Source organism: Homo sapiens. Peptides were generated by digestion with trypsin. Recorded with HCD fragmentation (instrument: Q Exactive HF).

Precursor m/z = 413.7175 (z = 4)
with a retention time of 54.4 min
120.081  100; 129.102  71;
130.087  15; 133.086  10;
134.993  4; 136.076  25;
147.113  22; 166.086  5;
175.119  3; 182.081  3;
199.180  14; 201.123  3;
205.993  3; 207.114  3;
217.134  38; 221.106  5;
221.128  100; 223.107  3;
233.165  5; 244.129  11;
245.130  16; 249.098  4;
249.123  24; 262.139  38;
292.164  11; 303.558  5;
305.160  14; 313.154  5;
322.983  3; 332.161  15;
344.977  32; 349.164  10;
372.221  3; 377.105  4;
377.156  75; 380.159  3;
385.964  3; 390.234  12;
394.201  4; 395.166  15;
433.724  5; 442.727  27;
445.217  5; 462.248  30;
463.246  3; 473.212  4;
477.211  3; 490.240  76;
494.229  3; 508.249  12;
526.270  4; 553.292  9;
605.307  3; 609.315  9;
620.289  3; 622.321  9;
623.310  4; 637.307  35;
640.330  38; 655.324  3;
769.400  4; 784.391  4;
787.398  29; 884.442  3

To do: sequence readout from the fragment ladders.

Converting the precursor at m/z 413.7175 (4+) to neutral mass gives 1650.841 Da.

y-ion ladder, read starting at the C-terminus, from H2O plus a proton (19.018):
y1 147.113: +128.095 = K
y2 262.139: +115.026 = perhaps D
y3 390.234: +128.095 = K
y4 553.292: +163.058 = Y
y5 640.330: +87.038 = S
y6 787.398: +147.068 = F
y7 884.442: +97.044 = P
The whole peptide (MH+) lies 767.41 above the last y ion, matching a gap, left open

b ladder, read from the N-terminal end, beginning with a proton (1.007):
b ion 395.166: +394.159 = a gap, left open
b ion 508.249: +113.083 = L/I
b ion 655.324: +147.075 = F

The complement of y 884.442 lies 113.09 from b 655.324: L/I

Combined: <gap 394.159>LFLPFSYK<gap 115.026>K. These steps give only the mass of each gap. L stands for leucine or isoleucine, which have the same mass.

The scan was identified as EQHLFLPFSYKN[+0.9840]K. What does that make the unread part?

The gap of 394.159 is EQH, calculated 394.160.
The gap of 115.026 is N[+0.9840], calculated 115.027.
Calculated mass 1650.841 Da; observed 1650.841 Da.

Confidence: 99%
Peaks accounted for: {"147.113": "y1+", "262.139": "y2+", "390.234": "y3+", "553.292": "y4+", "640.330": "y5+", "787.398": "y6+", "394.201": "y6++", "884.442": "y7+", "442.727": "y7++", "395.166": "b3+", "508.249": "b4+", "655.324": "b5+", "129.102": "y1-H2O+", "130.087": "y1-NH3+", "244.129": "y2-H2O+", "372.221": "y3-H2O+", "622.321": "y5-H2O+", "623.310": "y5-NH3+", "433.724": "y7-H2O++", "377.156": "b3-H2O+", "490.240": "b4-H2O+", "637.307": "b5-H2O+", "217.134": "int PF-CO", "245.130": "int PF", "292.164": "int YK", "332.161": "int PFS", "120.081": "immonium F", "136.076": "immonium Y"}